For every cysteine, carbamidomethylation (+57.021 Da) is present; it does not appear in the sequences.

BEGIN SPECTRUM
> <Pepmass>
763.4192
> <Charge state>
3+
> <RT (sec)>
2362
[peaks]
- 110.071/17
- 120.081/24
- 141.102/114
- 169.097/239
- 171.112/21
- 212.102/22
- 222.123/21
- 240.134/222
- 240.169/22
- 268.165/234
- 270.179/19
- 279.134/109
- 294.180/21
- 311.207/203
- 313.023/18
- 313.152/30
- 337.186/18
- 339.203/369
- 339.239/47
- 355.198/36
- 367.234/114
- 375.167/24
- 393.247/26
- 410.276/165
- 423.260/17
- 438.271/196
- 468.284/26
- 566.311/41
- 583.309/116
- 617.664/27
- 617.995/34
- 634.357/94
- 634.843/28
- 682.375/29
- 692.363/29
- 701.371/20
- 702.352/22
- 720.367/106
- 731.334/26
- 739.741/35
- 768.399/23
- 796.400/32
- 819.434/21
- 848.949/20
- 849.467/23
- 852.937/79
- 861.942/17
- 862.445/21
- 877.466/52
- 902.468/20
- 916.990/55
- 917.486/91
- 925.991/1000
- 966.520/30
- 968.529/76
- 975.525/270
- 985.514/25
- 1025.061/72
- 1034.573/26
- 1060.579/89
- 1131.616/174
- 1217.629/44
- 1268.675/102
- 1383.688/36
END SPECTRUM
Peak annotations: 423.260 y3 +YIK, 634.357 y5 +PN, 1034.573 y9, 1131.616 y10 +P, 566.311 y10^2+, 1268.675 y11 +H, 634.843 y11^2+, 848.949 y15^2+, 877.466 y16^2+ +G, 925.991 y17^2+ +P, 975.525 y18^2+ +V, 1025.061 y19^2+ +V, 1060.579 y20^2+ +A, 739.741 y21^3+ +P, 169.097 b2 +AP, 240.134 b3 +A, 339.203 b4 +V, 438.271 b5 +V, 916.990 y17-H2O^2+, 917.486 y17-NH3^2+, 966.520 y18-H2O^2+, 222.123 b3-H2O, 819.434 b17-NH3^2+, 141.102 a2, 311.207 a4, 410.276 a5, 171.112 AV internal, 212.102 PN internal, 268.165 PAV internal, 270.179 AVV internal, 355.198 PGSL internal, 367.234 PAVV internal, 375.167 PNY internal, 468.284 PGSLI internal, 583.309 PGSLID internal, 110.071 immonium H
Best match: APAVVPGSLIDHPSGQKPNYIK
How sure: 99%
Theoretical neutral mass: 2287.2325 Da | Mass error: +1.4 ppm | Intensity explained: 81% | Bond coverage: 12 of 21 | Species: Homo sapiens | Precursor neutral mass: 2287.236 Da

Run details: organism=Homo sapiens. The method of fragmentation was HCD.